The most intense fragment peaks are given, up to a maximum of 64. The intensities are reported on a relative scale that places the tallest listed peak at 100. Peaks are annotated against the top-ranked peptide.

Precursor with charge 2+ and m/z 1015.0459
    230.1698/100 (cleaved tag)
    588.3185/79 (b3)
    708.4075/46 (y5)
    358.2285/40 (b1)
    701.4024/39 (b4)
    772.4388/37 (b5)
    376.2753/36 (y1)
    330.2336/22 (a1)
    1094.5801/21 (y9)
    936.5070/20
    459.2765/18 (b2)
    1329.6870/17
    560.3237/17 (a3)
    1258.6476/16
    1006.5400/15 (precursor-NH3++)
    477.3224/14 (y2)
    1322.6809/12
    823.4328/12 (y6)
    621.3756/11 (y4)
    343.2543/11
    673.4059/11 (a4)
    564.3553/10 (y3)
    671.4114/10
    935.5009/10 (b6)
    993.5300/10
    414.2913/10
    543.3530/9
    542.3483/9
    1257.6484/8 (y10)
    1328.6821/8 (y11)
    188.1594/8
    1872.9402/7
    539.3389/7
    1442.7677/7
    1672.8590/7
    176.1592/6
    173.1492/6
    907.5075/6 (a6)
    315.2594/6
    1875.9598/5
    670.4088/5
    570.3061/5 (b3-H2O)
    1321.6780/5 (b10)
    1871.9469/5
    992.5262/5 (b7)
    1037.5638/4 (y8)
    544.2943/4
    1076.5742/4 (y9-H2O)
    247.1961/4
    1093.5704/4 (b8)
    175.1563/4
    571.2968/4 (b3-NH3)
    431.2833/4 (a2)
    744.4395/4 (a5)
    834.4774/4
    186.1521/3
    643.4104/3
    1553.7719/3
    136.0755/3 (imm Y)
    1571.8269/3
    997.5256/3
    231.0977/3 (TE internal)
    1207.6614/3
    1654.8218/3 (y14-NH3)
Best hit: (tmt)-QTEIAYGTLDSGSTK(tmt)
Est. probability: 99%
Modified residues: a TMT 6/10/11-plex tag on the N-terminus and a TMT 6/10/11-plex tag on K15
Formula: C82[13C]8H147N19[15N]2O31
Monoisotopic mass: 2028.0781 Da
Precursor mass error: -0.4 ppm
Matched intensity: 73%
Neutral mass: 2028.077 Da
Stretches of unproven order: none

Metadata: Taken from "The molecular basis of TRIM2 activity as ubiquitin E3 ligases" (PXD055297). Species listed for the study: Homo sapiens and Mus musculus. Sample details: method: TMT isobaric labelling, high pH reversed-phase fractionation, nanoLC-MS/MS DDA; fraction: fraction 10. Protease for the digest: trypsin. Which fragmentation method? HCD.